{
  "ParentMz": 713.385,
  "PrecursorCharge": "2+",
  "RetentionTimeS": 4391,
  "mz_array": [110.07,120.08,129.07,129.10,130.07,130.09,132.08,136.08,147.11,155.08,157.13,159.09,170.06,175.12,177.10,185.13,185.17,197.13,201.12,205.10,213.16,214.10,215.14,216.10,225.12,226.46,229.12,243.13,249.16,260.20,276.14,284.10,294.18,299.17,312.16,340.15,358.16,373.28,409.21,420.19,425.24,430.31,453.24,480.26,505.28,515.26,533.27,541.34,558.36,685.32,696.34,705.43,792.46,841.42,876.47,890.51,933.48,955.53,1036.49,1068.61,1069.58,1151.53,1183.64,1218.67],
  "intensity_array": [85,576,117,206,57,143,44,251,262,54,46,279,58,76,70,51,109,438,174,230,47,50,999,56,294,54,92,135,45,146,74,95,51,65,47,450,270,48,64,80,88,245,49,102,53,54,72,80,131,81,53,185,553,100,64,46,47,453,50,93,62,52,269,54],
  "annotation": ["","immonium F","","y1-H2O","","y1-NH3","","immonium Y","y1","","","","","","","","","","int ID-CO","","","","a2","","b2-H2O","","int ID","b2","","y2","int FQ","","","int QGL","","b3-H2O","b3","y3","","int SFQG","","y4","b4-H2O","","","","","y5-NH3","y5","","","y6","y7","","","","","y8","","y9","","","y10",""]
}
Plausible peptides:
1) EIDLYSFQGLLK (prob. 99%)
Intensity explained: 66% | Cleavages seen: 10 of 11 | Residues whose order the peaks leave open: E1-I2

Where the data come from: Enzymatic digestion was performed using trypsin. Frag. method: HCD.